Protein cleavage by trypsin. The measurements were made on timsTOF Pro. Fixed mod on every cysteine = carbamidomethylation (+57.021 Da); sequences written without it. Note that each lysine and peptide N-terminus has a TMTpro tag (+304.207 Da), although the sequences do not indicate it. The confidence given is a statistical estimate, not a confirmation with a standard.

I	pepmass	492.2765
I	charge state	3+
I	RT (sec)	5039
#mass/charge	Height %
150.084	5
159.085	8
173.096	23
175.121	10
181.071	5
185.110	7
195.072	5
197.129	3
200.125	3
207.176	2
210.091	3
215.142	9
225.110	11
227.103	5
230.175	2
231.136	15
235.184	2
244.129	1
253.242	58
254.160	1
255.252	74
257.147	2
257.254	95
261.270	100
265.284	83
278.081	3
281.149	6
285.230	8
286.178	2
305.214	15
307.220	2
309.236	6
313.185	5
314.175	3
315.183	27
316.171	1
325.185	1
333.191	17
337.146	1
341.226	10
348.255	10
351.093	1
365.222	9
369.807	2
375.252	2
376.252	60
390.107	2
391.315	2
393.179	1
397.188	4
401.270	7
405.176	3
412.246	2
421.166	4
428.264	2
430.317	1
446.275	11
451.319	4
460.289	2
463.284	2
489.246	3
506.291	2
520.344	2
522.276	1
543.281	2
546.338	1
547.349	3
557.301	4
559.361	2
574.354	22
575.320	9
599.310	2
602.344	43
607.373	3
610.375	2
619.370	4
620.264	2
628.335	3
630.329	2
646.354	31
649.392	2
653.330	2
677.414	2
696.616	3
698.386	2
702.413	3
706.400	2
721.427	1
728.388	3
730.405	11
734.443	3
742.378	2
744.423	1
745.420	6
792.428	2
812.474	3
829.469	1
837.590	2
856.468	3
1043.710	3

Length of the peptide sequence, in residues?
The peptide is 11 residues long.

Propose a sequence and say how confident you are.
APEQVAEIASR, probability 0.99

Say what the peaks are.
y1 at 175.12 | y3 at 333.19 | y4 at 446.28 | y5 at 575.32 | y6 at 646.35 | y7 at 745.42 | b1 at 376.25 | b3 at 602.34 | b4 at 730.41 | b5 at 829.47 | y3-H2O at 315.18 | y4-H2O at 428.26 | y5-H2O at 557.30 | y6-H2O at 628.34 | y7-NH3 at 728.39 | y8-NH3 at 856.47 | a1 at 348.26 | a3 at 574.35 | a4 at 702.41 | whole tag at 305.21

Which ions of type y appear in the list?
y1, y3, y4, y5, y6 and y7.

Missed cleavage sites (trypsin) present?
Missed sites: 0.

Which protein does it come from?
Mitochondrial import inner membrane translocase subunit TIM50 (Timm50, A0A9J7GGM2), residues 115 to 125; the same sequence is also encoded elsewhere (other genes: 1).

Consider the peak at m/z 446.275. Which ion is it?
The peak at m/z 446.275 belongs to y4, i.e. the last 4 residues (IASR), charge 1+.